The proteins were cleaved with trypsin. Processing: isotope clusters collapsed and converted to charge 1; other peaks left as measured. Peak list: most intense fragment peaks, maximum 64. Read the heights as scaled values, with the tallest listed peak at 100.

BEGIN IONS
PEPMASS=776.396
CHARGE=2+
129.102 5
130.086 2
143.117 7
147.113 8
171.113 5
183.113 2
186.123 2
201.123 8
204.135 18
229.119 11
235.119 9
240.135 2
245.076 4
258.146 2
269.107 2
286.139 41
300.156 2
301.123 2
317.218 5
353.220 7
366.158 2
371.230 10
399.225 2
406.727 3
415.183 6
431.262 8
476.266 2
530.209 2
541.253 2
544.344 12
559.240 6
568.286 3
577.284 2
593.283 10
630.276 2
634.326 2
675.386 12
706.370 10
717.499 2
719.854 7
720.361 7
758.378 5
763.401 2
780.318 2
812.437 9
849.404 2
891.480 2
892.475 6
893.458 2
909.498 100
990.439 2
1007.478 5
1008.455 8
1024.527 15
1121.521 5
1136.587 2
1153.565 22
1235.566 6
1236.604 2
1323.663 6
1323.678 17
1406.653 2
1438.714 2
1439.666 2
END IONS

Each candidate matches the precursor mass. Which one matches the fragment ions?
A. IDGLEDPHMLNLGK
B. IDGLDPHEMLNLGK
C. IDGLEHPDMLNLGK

Option A. Count the b and y ions that match: 21 for A, 17 for B and 18 for C.

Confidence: 0.99
Explained peaks: 129.102: y(1)-H2O; 130.086: y(1)-NH3; 143.117: int GL-CO; 147.113: y(1); 171.113: int GL; 186.123: y(2)-H2O; 201.123: a(2); 204.135: y(2); 229.119: b(2); 235.119: int PH; 245.076: int ED; 258.146: a(3); 269.107: int HM; 286.139: b(3); 300.156: int GLE; 317.218: y(3); 366.158: int PHM; 371.230: a(4); 399.225: b(4); 406.727: y(7)^2; 415.183: int DGLE; 431.262: y(4); 544.344: y(5); 568.286: y(10)-H2O^2; 577.284: y(10)^2; 593.283: int PHMLN; 675.386: y(6); 706.370: int PHMLNL; 719.854: y(13)^2; 720.361: y(13)^2+i; 812.437: y(7); 892.475: y(8)-NH3; 909.498: y(8); 990.439: b(9)-H2O; 1008.455: b(9); 1024.527: y(9); 1121.521: b(10); 1153.565: y(10); 1235.566: b(11); 1323.678: y(12); 1438.714: y(13)